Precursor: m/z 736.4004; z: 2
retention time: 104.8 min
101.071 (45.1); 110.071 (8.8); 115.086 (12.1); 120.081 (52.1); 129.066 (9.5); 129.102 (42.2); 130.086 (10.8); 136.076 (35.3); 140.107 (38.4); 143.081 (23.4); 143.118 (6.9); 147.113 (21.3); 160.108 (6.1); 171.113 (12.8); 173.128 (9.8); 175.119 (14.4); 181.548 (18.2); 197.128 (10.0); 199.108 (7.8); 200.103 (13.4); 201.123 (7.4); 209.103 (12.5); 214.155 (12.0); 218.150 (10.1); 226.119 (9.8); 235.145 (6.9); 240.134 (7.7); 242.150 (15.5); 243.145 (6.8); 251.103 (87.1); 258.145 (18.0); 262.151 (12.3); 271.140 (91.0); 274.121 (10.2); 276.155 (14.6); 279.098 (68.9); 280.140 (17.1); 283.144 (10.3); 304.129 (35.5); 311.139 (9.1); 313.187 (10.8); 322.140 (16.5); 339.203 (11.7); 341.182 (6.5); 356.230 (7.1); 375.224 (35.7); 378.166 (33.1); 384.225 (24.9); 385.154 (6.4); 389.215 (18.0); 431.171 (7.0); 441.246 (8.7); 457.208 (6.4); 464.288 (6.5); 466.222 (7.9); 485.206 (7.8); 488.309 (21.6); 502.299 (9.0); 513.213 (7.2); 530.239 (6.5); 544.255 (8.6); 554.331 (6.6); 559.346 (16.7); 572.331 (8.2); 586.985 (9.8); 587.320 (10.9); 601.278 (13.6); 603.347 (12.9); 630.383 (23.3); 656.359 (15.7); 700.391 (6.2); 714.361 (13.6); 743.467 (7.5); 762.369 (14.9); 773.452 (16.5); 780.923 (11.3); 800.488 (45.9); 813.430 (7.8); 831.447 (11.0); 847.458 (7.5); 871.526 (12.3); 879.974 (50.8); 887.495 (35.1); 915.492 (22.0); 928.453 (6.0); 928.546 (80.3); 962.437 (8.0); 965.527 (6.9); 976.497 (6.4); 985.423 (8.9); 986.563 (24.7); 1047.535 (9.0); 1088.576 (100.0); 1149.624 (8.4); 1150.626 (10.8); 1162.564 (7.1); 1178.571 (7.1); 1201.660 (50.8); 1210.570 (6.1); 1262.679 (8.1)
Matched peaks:
mz,ion
147.113,y1
276.155,y2
375.224,y3
488.309,y4
559.346,y5
630.383,y6
743.467,y7
800.488,y8
871.526,y9
928.546,y10
1088.576,y11
1201.660,y12
143.081,b2
271.140,b3
384.225,b4
544.255,b5
601.278,b6
129.102,y1-H2O
130.086,y1-NH3
258.145,y2-H2O
656.359,y13-H2O(2+)
115.086,a2
243.145,a3
356.230,a4
242.150,int. AGL
313.187,int. AQL
101.071,Q immonium
Shortlist:
1. AAQLC(+57.02)GAGLAAIVEK | secure
Chemical formula: C63H110N18O20S | Error: -0.1 ppm | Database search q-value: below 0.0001 | Source protein: Hexokinase HKDC1 (HKDC1, Q2TB90) | Species: Homo sapiens | Precursor neutral mass: 1470.786 Da

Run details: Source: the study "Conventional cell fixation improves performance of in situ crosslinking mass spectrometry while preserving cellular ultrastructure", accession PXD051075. The study covers Escherichia coli and Homo sapiens. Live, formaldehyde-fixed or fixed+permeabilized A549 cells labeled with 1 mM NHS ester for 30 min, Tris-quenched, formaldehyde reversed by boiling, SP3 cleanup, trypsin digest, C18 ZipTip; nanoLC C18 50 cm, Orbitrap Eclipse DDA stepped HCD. Recorded for this sample: strain: A549; material: cells; treatment: 4% formaldehyde fixation; dose: 1 mM labeling reagent; time: 30 min labeling; medium: Ham's F-12K with 10% FBS. Enzyme: trypsin. Instrument and fragmentation method: Orbitrap Eclipse, HCD.